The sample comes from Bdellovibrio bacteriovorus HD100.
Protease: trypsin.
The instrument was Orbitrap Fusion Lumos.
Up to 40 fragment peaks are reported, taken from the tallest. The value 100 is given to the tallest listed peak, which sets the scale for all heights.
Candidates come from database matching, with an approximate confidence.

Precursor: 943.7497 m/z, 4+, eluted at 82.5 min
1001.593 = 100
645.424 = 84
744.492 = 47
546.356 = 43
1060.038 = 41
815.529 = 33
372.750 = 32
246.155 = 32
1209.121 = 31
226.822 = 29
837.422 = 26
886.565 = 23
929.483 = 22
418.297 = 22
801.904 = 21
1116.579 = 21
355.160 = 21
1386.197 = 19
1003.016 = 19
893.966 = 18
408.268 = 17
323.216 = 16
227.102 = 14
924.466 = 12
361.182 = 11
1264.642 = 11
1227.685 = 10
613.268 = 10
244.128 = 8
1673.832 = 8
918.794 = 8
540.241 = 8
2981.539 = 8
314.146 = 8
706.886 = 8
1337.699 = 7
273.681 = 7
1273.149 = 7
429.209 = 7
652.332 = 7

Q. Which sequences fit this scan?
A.
1) [TMTpro]-IQVVAADPEQGQINFALAGLEK[TMTpro]EEHDDAR (0.99)

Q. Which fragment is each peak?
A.
  1001.593 b7
  645.424 b3
  744.492 b4
  546.356 b2
  1060.038 y16(2+)
  815.529 b5
  246.155 y2
  1209.121 y19(2+)
  837.422 y12(2+)
  886.565 b6
  929.483 y14(2+)
  418.297 b1
  801.904 y11(2+)
  1116.579 y17(2+)
  355.160 int. PEQ
  1386.197 y22(2+)
  1003.016 y15(2+)
  893.966 y13(2+)
  227.102 int. PE
  924.466 y22(3+)
  361.182 y3
  1264.642 y20-NH3(2+)
  1227.685 b9
  613.268 y5
  1673.832 y12
  540.241 int. PEQGQ
  314.146 int. QGQ
  1273.149 y20(2+)
  652.332 y8(2+)

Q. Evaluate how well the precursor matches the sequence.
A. Calc. m/z 943.7504, error -0.7 ppm.